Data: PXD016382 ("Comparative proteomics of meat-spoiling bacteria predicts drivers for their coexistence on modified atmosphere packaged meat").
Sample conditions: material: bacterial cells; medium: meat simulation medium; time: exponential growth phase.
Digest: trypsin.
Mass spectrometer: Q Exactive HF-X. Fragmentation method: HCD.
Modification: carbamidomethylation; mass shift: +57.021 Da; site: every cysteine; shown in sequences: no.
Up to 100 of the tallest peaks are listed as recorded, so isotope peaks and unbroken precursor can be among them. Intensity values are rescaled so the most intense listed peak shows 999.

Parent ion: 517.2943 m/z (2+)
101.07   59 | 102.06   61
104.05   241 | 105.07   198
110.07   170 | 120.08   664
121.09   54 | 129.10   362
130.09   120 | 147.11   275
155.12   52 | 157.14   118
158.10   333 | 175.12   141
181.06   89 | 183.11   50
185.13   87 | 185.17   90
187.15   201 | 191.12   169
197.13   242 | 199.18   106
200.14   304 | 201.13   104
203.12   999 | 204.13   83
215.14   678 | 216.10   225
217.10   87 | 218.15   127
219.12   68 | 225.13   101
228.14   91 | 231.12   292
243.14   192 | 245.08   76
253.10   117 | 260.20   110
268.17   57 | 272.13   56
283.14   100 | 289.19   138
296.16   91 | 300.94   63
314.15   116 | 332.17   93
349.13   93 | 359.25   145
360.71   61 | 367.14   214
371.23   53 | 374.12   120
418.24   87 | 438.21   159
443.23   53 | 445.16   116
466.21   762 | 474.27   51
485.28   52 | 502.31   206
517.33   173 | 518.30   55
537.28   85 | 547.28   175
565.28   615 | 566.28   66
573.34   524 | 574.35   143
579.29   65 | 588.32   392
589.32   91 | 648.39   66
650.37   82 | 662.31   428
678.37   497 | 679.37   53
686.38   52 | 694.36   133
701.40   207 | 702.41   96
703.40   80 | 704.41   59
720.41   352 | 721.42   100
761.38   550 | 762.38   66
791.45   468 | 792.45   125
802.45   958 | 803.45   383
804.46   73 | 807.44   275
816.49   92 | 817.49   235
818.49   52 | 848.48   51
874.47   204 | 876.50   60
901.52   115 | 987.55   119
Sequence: ELAFANQLK, 0.99
Mods: none; Elemental formula: C47H76N12O14; Calculated mass: 1032.5604 Da; Matched intensity: 26%; Backbone bonds with an ion: 6 of 8; Organism: Carnobacterium maltaromaticum; Observed mass: 1032.574 Da
Annotated peaks: 215.14 a2 | 120.08 imm(F) | 573.34 y5 | 791.45 y7 | 129.10 y1-H2O | 720.41 y6 | 147.11 y1 | 502.31 y4 | 243.14 b2 | 574.35 y5 M+1 | 792.45 y7 M+1 | 130.09 y1-NH3 | 314.15 int. ANQ | 260.20 y2 | 225.13 b2-H2O | 721.42 y6 M+1 | 296.16 b3-H2O | 360.71 y6^2 | 102.06 a1 | 101.07 imm(Q) | 121.09 imm(F) M+1 | 443.23 b4-H2O | 485.28 y4-NH3
Apparently also in the isolation window: HDNVVLIVDEEAAK [z=3] - 218.15 y2 | 253.10 b2 | 289.19 y3 | 367.14 b3 | 418.24 y4 | 466.21 b4 | 547.28 y5 | 565.28 b5 | 662.31 y6 | 678.37 b6 | 761.38 y7 | 874.47 y8 | 987.55 y9